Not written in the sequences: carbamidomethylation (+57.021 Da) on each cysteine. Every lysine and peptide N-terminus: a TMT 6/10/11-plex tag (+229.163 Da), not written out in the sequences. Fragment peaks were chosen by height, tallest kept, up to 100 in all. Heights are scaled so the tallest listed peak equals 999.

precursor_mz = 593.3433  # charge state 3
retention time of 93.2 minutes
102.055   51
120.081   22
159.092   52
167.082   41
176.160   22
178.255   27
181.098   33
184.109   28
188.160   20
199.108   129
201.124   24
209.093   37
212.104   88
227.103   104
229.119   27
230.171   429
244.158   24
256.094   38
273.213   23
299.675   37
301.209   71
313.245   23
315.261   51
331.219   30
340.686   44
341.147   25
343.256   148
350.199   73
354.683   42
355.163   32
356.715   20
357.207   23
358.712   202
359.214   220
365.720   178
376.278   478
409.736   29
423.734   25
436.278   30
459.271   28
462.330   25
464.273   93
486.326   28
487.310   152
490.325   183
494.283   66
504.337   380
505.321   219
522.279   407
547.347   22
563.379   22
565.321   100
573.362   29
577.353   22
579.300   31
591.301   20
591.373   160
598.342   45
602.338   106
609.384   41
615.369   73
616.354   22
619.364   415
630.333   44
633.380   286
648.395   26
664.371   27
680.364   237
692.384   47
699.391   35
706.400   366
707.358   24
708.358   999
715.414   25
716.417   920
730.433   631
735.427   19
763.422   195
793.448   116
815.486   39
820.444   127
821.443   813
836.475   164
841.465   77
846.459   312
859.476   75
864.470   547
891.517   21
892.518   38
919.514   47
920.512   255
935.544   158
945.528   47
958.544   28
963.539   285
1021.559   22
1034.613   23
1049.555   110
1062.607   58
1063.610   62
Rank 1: LFTN[Deamidated]GTVVPNEK
Chance of being right: 99%
Not ruled out: -
Elemental formula: C75[13C]8H134N16[15N]2O24 | Calculated mass: 1777.0027 Da | Mass error: +3.0 ppm | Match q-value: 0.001 | Protein match: Radical SAM domain protein (Dhaf_4178, B8FTU4) | Location: 274-285 | Organism: Desulfitobacterium hafniense | Measured neutral mass: 1777.008 Da | Stretches of unproven order: none
Annotated peaks: 102.055 imm. E | 120.081 imm. F | 230.171 cleaved tag | 244.158 y2-H2O++ | 315.261 a1 | 341.147 int PNE | 343.256 b1 | 350.199 y4-NH3++ | 358.712 y4++ | 376.278 y1 | 462.330 a2 | 487.310 y2-H2O | 490.325 b2 | 505.321 y2 | 563.379 a3 | 573.362 b3-H2O | 591.373 b3 | 602.338 y3-NH3 | 619.364 y3 | 699.391 y4-NH3 | 706.400 b4 | 716.417 y4 | 735.427 a5 | 763.422 b5 | 815.486 y5 | 836.475 a6 | 846.459 b6-H2O | 864.470 b6 | 935.544 a7 | 945.528 b7-H2O | 963.539 b7 | 1034.613 a8 | 1062.607 b8 | 1063.610 b8 isotope

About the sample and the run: Sampled organism(s): Desulfitobacterium hafniense DCB-2. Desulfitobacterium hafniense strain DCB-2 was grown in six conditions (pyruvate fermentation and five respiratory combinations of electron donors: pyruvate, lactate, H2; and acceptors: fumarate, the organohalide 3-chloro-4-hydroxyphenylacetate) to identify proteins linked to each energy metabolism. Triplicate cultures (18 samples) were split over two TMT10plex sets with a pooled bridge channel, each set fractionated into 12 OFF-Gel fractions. The sample: strain: DCB-2; material: cells; extract: OFF-Gel peptide fraction; fraction: 01. Peptides were produced with trypsin as the protease. Fragmentation was carried out by HCD, with Orbitrap Fusion Lumos as the instrument.